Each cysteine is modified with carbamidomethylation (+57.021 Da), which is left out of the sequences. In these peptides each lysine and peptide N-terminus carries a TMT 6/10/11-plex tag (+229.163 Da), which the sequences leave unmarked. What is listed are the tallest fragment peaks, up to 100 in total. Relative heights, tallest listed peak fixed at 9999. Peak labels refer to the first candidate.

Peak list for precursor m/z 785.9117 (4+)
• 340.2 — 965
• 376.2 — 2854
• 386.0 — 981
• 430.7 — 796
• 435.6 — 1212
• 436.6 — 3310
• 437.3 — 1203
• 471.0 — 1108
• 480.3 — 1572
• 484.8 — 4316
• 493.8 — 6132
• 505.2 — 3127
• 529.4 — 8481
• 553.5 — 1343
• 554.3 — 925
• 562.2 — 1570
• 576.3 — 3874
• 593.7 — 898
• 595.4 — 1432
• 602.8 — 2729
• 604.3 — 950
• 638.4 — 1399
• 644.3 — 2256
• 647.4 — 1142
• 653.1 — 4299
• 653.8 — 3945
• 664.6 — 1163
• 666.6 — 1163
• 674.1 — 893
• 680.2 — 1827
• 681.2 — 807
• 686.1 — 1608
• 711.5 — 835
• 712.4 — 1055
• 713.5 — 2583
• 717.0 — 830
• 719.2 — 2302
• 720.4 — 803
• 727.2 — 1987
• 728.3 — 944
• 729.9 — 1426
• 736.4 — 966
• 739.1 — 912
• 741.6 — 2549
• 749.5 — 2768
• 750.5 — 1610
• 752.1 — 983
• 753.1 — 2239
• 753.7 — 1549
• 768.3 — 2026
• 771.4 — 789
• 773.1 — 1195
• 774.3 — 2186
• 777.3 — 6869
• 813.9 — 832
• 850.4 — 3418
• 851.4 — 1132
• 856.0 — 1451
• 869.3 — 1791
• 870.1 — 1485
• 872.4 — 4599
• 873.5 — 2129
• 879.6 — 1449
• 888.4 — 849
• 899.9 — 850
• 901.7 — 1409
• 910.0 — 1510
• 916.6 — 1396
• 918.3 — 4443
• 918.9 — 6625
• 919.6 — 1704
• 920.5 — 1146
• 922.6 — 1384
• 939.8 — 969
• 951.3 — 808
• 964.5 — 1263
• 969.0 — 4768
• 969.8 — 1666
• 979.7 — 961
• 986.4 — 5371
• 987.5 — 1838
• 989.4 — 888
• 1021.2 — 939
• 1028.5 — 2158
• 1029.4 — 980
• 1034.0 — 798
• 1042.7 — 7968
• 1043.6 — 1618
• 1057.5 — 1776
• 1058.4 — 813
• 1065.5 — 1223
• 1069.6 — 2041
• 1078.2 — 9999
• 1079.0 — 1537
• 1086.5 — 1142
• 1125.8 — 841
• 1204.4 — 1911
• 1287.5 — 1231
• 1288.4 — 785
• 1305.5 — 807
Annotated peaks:
376.2,y(1)
436.6,y(6)^2
493.8,y(7)^2 or b(8)^2
505.2,y(2)
562.2,b(4)
576.3,y(3)
647.4,y(4)
749.5,y(12)^2 or b(13)-H2O^2
869.3,b(7)-H2O
870.1,y(14)^2
872.4,y(6)
873.5,y(6)+i
888.4,b(8)-H3PO4
918.9,y(15)^2
969.0,y(16)^2
979.7,b(18)-H3PO4^2
986.4,b(8)
987.5,b(8)+i
1028.5,b(18)^2
1042.7,y(17)^2
1057.5,b(9)
1058.4,b(9)+i
1078.2,y(18)^2 or b(19)^2
1204.4,b(10)
1287.5,b(11)-H2O
1288.4,b(11)-H2O+i
1305.5,b(11)
Sequence: SSGTASS(ph)VAFTPLQGLEIVNPQAAEK
P(correct): 0.55
Close rivals: SSGTAS(ph)SVAFTPLQGLEIVNPQAAEK (0.15); SS(ph)GTASSVAFTPLQGLEIVNPQAAEK (0.10); S(ph)SGTASSVAFTPLQGLEIVNPQAAEK (0.10)
The site of the modification is ambiguous.
Source protein: U4/U6 small nuclear ribonucleoprotein Prp31 (PRPF31, Q8WWY3); Protein positions: 445-470; Organism: Homo sapiens; Neutral mass: 3139.618 Da

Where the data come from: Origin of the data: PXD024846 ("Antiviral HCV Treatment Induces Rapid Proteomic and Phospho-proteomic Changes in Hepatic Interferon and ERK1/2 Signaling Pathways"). Biological source: Homo sapiens. Experimental condition: material: liver biopsy; clinical group: chronic hepatitis C virus infection; treatment: before and after direct-acting antiviral therapy mixed in TMT plex. The instrument was Orbitrap Fusion. MS2 resolution: low (0.5 m/z tolerance).